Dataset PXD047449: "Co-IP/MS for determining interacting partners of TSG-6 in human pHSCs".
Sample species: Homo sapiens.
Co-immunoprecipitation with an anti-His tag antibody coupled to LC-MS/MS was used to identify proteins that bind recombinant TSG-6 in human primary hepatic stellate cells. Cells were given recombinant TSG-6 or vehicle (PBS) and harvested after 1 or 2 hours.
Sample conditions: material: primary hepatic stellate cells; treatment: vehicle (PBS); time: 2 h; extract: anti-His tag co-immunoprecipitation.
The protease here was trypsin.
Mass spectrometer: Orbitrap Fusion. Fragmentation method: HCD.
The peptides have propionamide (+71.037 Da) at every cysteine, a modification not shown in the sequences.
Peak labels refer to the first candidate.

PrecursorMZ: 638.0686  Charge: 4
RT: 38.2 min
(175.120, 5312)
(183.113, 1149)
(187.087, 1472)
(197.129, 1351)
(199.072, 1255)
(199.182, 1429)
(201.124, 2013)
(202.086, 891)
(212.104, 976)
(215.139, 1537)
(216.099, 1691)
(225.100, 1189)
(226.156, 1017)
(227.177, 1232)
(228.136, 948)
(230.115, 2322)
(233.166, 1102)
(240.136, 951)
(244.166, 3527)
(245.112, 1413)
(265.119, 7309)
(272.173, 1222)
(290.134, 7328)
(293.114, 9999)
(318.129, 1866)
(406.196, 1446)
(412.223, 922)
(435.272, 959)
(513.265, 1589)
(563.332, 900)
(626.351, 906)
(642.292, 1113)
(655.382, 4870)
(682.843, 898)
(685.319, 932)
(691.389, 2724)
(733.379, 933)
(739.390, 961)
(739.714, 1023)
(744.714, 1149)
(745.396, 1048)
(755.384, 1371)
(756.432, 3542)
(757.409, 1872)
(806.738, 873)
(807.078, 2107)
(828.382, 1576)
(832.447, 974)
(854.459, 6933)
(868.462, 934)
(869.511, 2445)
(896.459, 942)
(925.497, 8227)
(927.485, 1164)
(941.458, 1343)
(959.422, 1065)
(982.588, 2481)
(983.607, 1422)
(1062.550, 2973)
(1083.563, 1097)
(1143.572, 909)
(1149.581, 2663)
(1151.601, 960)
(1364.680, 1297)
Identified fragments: y1 +R 175.120 | y3 +FL 435.272 | y4 +Q 563.332 | y5 +Q 691.389 | y6 +Y 854.459 | y7 +A 925.497 | y8 +H 1062.550 | y9 +S 1149.581 | y11 +SQ 1364.680 | y11^2 682.843 | y12^2 +L 739.390 | y18^3 744.714 | y19^3 +W 806.738 | b2 +MW 318.129 | b7 959.422 | a2 290.134 | y19^3 13C 807.078
Rank 1: MWENRQNLLSQSHAYQQFLR [0.99]
Modifications: none
Elemental formula: C112H169N35O32S
Theoretical neutral mass: 2548.2394 Da
Precursor mass error: +2.3 ppm
Intensity explained: 37%
Cleavages seen: 13 of 19
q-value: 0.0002
Source protein: Spectrin beta chain, non-erythrocytic 1 (SPTBN1, Q01082)
Protein positions: 1157-1176
Protein's organism: Homo sapiens
Neutral mass: 2548.245 Da
Order not shown by the fragments: E3-N7, S10-Q11, F18-L19